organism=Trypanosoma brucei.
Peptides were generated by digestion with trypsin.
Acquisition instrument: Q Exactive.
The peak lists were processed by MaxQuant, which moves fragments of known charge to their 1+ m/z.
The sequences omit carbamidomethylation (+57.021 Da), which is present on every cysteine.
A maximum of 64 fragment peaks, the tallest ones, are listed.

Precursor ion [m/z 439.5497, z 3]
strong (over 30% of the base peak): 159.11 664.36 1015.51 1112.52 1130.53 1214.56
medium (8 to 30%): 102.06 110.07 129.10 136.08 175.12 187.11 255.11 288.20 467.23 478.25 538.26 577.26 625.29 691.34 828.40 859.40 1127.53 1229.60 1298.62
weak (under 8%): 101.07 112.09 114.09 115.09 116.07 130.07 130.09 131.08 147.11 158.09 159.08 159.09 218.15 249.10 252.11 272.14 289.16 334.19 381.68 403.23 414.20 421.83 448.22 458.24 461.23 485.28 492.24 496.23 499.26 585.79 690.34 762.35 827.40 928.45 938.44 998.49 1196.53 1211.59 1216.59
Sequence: SVDRPHSAYER [near certain, 99%]
Monoisotopic mass: 1315.6269 Da; Precursor error: +0.3 ppm; Matched intensity: 63%; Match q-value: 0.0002; Protein: non-specific serine/threonine protein kinase (10C8.160, Q587H5); Residues: 486-496; Taxon: Trypanosoma brucei; Precursor neutral mass: 1315.627 Da; Stretches of unproven order: Y9-E10
Fragment annotation: Imm-E = 102.06, Imm-H = 110.07, Imm-R-NH3 = 112.09, SA-CO internal = 131.08, Imm-Y = 136.08, y1-NH3 = 158.09, SA internal = 159.08, a2 = 159.11, y1 = 175.12, b2 = 187.11, DR internal = 272.14, y6(2+) = 381.68, b4 = 458.24, y3 = 467.23, RPHS internal = 478.25, y8-H2O(2+) = 499.26, y4 = 538.26, y5 = 625.29, y6 = 762.35, y7 = 859.40, y8-NH3 = 998.49, y8 = 1015.51, y9-H2O = 1112.52, y9 = 1130.53, y10-H2O = 1211.59, y10 = 1229.60